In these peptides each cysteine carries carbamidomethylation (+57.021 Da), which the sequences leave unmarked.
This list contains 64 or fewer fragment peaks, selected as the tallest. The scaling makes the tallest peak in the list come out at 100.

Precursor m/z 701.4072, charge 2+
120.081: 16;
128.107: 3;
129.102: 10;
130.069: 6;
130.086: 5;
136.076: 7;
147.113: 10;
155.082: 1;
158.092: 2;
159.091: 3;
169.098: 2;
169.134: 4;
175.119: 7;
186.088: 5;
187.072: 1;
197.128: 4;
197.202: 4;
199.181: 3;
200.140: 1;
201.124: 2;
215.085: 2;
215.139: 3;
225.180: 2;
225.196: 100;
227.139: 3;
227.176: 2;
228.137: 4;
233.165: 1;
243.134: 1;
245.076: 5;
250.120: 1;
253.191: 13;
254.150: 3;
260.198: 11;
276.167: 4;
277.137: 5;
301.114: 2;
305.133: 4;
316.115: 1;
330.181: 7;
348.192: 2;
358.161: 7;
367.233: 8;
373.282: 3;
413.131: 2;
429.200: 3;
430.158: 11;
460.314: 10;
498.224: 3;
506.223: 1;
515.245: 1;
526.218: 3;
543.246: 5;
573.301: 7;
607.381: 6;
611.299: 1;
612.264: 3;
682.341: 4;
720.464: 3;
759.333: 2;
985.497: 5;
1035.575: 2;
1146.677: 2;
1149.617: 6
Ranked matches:
1. [Delta:H(2)C(2)]-LINADELFSILK - high, 90%
Theoretical neutral mass: 1400.7915 Da | Intensity explained: 71% | Bonds covered: 8 of 11 | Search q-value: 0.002 | Source protein: Uncharacterized protein (TDE_0605, Q73Q39) | Protein positions: 128-139 | Residues whose order the peaks leave open: L1-I2, A4-E6
Interpreted peaks: imm(F) 120.081, y1-H2O 129.102, y1-NH3 130.086, y1 147.113, int. NA-CO 158.092, int. NA 186.088, int. AD 187.072, int. IL-CO 199.181, int. SI 201.124, int. EL-CO 215.139, a2 225.196, int. IL 227.176, int. EL 243.134, int. DE 245.076, b2 253.191, y2 260.198, int. NAD 301.114, int. ADE 316.115, int. LFS-H2O 330.181, int. LFS 348.192, int. DEL 358.161, b3 367.233, y3 373.282, int. ADEL 429.200, int. NADE 430.158, y4 460.314, y5 607.381, b6 682.341, y6 720.464, y9 1035.575, y10 1149.617

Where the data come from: The sample was prepared from Treponema denticola ATCC 35405. Digestion: trypsin. Mass spectrometer: Q Exactive. Fragmentation method: HCD.